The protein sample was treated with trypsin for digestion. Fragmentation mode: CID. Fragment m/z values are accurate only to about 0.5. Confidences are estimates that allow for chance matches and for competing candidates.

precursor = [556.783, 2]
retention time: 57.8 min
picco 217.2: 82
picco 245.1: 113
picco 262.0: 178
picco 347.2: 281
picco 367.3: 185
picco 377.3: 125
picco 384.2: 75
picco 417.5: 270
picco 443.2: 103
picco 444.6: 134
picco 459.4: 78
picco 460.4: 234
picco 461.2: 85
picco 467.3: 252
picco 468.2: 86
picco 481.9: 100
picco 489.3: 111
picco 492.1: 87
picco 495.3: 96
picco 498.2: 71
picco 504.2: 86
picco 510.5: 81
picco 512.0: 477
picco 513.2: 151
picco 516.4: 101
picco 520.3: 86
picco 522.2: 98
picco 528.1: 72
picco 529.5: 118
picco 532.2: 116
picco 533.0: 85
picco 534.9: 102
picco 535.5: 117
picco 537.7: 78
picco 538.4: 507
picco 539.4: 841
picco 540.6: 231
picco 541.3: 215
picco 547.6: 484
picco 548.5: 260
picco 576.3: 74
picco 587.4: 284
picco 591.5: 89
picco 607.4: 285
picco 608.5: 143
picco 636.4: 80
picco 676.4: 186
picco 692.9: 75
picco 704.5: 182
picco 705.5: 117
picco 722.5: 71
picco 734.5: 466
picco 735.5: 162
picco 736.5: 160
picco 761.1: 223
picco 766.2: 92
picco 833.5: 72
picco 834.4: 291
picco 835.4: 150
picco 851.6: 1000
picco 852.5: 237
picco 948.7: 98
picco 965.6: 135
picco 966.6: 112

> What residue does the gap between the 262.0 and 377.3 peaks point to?
Taking the difference yields 115.3, in agreement with aspartate (D), residue mass 115.0.

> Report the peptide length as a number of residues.
Number of residues: 9.

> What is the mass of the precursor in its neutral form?
1111.551 Da. Working: subtract the proton mass 1.00728 from the m/z, then multiply by 2.

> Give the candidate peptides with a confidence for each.
FNDEFLSIK
Confidence: confident

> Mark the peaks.
b(2)-NH3 = 245.1, b(2) = 262.0, y(3) = 347.2, b(3) = 377.3, y(4) = 460.4, y(4) iso1 = 461.2, precursor-H2O^2 = 547.6, y(5) = 607.4, y(5) iso1 = 608.5, y(7)-H2O = 833.5, y(7)-NH3 = 834.4, y(7) = 851.6, y(7) iso1 = 852.5, y(8) = 965.6

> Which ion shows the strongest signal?
m/z 851.6 is due to y(7), that is, the last 7 residues (DEFLSIK), charge 1+.

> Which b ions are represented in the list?
b2 and b3.

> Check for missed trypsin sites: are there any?
Zero missed sites.

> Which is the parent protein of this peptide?
Membrane-bound acyltransferase YfiQ, involved in biofilm formation (SAMN02745229_01861, A0A1M5YZY9, Butyrivibrio fibrisolvens), residues 28 to 36.